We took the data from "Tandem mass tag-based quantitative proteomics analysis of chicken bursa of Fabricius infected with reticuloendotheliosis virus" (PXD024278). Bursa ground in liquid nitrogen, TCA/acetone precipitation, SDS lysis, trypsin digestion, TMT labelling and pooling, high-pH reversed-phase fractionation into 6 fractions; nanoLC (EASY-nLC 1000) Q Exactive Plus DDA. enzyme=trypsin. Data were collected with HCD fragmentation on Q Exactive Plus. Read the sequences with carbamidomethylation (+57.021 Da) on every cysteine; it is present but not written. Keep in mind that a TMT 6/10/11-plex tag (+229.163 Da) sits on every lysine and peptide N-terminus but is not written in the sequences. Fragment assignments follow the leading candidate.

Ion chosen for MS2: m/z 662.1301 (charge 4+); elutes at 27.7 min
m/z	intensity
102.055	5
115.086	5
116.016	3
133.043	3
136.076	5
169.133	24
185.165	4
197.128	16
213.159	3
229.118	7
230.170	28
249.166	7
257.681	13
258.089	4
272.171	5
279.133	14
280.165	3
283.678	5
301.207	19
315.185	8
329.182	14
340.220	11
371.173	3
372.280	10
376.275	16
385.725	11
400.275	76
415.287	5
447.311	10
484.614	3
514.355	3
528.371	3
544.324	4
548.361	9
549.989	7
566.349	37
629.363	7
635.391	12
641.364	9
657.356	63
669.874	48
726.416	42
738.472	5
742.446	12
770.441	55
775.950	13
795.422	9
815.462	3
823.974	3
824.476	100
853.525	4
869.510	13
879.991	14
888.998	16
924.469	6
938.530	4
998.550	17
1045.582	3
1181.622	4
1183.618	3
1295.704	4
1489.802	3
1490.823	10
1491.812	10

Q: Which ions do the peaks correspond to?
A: y1 376.275, y2 447.311, y3 548.361, y4 635.391, y5 795.422, y6 924.469, y7++ 641.364, y8++ 669.874, y9++ 726.416, y9+++ 484.614, y10++ 775.950, y11++ 824.476, y11+++ 549.989, y12++ 888.998, y13++ 938.530, b1 301.207, b2 400.275, b4 657.356, b5 770.441, b6 869.510, b7 998.550, y12-H2O++ 879.991, a2 372.280, a4 629.363, a5 742.446, int. VP-CO 169.133, int. LV-CO 185.165, int. VP 197.128, int. LV 213.159, int. VE 229.118, int. PC 258.089, int. PCL 371.173, int. GK 415.287, int. LGK 528.371, int. GKE 544.324, Imm-E 102.055, Imm-C(cam) 133.043, intact tag 230.170

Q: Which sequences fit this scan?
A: AVPCLVEPVLGKECSTAK - 99%

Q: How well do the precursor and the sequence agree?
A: The computed m/z is 662.1298; the error is therefore +0.5 ppm.